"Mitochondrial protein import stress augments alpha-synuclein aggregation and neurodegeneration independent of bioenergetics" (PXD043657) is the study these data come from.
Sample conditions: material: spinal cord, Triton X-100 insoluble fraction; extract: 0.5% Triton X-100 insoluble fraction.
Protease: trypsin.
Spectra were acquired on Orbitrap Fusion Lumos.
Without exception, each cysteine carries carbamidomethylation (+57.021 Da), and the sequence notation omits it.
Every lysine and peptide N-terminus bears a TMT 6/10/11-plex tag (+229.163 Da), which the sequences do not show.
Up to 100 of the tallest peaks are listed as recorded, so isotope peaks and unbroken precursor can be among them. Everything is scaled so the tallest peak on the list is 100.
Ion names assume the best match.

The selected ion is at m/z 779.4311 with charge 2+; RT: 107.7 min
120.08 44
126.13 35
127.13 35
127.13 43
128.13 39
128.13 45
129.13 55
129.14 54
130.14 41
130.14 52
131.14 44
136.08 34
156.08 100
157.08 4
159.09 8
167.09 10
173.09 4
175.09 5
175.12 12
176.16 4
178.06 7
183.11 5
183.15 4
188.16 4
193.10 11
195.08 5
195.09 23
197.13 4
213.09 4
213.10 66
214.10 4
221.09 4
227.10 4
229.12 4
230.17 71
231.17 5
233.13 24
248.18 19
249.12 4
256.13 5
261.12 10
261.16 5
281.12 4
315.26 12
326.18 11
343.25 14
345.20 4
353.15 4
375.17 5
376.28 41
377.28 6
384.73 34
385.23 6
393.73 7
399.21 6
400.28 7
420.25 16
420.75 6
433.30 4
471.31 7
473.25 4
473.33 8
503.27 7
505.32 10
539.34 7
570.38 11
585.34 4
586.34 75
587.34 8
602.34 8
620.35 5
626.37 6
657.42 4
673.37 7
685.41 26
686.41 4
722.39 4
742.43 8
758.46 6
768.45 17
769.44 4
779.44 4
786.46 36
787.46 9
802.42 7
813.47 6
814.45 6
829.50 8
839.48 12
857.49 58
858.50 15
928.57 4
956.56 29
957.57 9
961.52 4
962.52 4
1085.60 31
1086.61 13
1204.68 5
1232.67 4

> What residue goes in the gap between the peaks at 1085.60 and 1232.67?
The two peaks differ by 147.07; this matches phenylalanine (F), residue mass 147.07.

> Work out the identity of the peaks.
[(120.08, "Imm-F"), (126.13, "reporter"), (127.13, "reporter"), (127.13, "reporter"), (128.13, "reporter"), (128.13, "reporter"), (129.13, "reporter"), (129.14, "reporter"), (130.14, "reporter"), (130.14, "reporter"), (131.14, "reporter"), (156.08, "y(1)"), (157.08, "y(1) isotope"), (173.09, "internal TA"), (195.09, "y(2)-H2O"), (213.10, "y(2)"), (214.10, "y(2) isotope"), (229.12, "internal VE"), (230.17, "whole tag"), (231.17, "whole tag isotope"), (261.16, "internal FL"), (315.26, "a(1)"), (326.18, "y(3)"), (343.25, "b(1)"), (400.28, "b(2)"), (471.31, "b(3)"), (473.25, "y(4)"), (586.34, "b(4)"), (587.34, "b(4) isotope"), (657.42, "a(5)"), (685.41, "b(5)"), (686.41, "b(5) isotope"), (758.46, "a(6)"), (768.45, "b(6)-H2O"), (769.44, "b(6)-H2O isotope"), (786.46, "b(6)"), (787.46, "b(6) isotope"), (829.50, "a(7)"), (839.48, "b(7)-H2O"), (857.49, "b(7)"), (858.50, "b(7) isotope"), (928.57, "a(8)"), (956.56, "b(8)"), (957.57, "b(8) isotope"), (1085.60, "b(9)"), (1086.61, "b(9) isotope"), (1204.68, "a(10)"), (1232.67, "b(10)")]

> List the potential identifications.
* LGADVTAVEFLGH (confident, 99%)

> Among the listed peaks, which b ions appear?
b1, b2, b3, b4, b5, b6, b7, b8, b9 and b10.

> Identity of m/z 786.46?
That peak, m/z 786.46, is b(6): the first 6 residues (LGADVT), charge 1+.

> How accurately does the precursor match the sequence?
Error +4.8 ppm vs. calculated m/z 779.4274.